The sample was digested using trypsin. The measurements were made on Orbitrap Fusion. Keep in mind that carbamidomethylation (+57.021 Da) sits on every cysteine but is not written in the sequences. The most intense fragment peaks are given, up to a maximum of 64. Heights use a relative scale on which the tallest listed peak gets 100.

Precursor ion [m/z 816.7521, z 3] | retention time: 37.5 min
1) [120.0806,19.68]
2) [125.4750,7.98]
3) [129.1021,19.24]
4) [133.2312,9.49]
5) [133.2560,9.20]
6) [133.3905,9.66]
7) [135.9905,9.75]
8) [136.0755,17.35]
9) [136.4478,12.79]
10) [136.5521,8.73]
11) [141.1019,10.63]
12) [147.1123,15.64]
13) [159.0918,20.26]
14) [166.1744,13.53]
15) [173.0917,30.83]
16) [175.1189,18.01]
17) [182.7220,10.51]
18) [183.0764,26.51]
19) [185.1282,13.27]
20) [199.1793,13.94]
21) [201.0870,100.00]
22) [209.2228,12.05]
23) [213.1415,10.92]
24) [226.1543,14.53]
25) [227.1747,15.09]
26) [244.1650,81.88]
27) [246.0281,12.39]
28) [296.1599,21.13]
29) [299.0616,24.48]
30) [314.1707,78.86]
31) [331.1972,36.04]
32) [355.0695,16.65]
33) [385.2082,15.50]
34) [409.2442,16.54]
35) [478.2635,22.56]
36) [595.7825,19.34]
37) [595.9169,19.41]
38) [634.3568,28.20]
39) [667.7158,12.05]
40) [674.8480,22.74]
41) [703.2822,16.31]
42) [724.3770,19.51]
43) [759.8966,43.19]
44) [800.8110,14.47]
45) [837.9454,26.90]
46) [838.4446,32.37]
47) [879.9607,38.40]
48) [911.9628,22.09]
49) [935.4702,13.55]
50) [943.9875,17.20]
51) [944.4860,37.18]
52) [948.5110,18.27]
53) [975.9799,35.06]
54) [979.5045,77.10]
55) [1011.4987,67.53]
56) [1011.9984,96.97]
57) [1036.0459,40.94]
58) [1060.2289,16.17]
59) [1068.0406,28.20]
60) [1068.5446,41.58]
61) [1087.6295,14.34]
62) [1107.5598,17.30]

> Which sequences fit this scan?
EALLAEM[+15.9949]GVAVREDGGTVGVFSPK
Estimated probability: 0.99

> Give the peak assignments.
- b2, 201.09
- y20^2+ isotope, 1012.00
- y2, 244.17
- b3, 314.17
- y20-64^2+, 979.50
- y20^2+, 1011.50
- y15^2+, 759.90
- y21^2+ isotope, 1068.54
- y21-64^2+, 1036.05
- y19-64^2+ isotope, 944.49
- y3, 331.20
- y19^2+, 975.98
- y17^2+ isotope, 838.44
- a2, 173.09
- y6, 634.36
- y21^2+, 1068.04
- y17^2+, 837.95
- b2-18, 183.08
- y13^2+, 674.85
- y4, 478.26
- b3-18, 296.16
- immonium F, 120.08
- y14^2+, 724.38
- y1-18, 129.10
- y10, 948.51
- y19-64^2+, 943.99
- b4-18, 409.24
- y1, 147.11
- LL internal, 227.17
- y2-18, 226.15
- LL-28 internal, 199.18
- AL internal, 185.13

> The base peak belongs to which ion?
The peak at m/z 201.0870 is the ion b2, which here means the first 2 residues (EA), charge 1+.

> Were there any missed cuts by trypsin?
missed=1; after R12.

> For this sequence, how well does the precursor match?
Error -0.9 ppm vs. calculated m/z 816.7528.

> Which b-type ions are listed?
b2 and b3.